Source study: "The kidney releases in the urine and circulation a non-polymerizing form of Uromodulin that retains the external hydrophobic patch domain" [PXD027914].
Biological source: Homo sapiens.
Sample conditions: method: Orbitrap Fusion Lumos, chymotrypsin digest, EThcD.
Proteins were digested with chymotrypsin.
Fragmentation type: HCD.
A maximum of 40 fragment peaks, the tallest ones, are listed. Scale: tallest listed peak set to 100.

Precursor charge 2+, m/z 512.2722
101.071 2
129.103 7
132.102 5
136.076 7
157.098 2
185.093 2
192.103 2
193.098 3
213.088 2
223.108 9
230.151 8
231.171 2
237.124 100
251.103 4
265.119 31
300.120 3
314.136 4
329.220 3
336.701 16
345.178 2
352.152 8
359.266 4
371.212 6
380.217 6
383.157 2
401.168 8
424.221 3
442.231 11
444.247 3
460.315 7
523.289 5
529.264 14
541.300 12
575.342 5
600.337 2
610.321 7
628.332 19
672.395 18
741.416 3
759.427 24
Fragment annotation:
y1: 132.102
Imm-Y: 136.076
internal SP-CO: 157.098
internal SP: 185.093
internal PD: 213.088
internal YS-CO: 223.108
internal TK: 230.151
y2: 231.171
a2: 237.124
internal YS: 251.103
b2: 265.119
internal SPD: 300.120
internal PDT: 314.136
internal TKV: 329.220
y6++: 336.701
internal DTK: 345.178
b3: 352.152
y3: 359.266
y7-H2O++: 371.212
y7++: 380.217
internal SPDT: 401.168
internal PDTK: 442.231
internal DTKV: 444.247
y4: 460.315
internal PDTKV: 541.300
y5: 575.342
y6: 672.395
y7-H2O: 741.416
y7: 759.427
Proposed peptide: TYSPDTKVL
Reliability: 0.99
Elemental formula: C46H74N10O16
Calculated mass: 1022.5284 Da
Share of listed intensity explained: 83%
Bond coverage: 7 of 8
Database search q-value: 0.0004
From protein: Lysosomal alpha-glucosidase (GAA, P10253)
Residues: 927-935
Order not shown by the fragments: T1-Y2